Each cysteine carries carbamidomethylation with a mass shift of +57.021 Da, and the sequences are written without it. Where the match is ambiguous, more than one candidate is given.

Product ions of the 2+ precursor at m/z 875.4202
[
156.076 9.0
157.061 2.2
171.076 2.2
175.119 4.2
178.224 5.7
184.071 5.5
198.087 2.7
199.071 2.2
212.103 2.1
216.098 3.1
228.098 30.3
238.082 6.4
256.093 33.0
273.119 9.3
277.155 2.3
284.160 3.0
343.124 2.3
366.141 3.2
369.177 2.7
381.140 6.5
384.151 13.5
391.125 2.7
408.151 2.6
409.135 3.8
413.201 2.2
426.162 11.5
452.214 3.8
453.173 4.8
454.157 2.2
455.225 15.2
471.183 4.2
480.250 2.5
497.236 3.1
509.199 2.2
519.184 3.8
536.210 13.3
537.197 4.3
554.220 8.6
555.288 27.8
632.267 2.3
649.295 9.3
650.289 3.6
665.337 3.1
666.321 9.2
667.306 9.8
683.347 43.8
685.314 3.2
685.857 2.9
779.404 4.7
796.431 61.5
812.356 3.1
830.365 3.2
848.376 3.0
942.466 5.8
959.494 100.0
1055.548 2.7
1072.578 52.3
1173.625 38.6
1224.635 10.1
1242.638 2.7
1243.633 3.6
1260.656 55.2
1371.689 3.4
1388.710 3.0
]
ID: not identified
Precursor neutral mass: 1748.826 Da

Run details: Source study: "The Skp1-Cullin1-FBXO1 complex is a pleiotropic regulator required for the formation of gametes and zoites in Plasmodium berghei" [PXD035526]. Species sampled: Plasmodium berghei anka. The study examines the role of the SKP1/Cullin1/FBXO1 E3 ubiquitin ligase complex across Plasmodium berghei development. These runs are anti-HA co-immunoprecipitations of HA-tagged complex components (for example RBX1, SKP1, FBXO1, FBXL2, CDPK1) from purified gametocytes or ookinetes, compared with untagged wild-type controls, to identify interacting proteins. The sample: strain: ANKA; extract: anti-HA co-immunoprecipitation.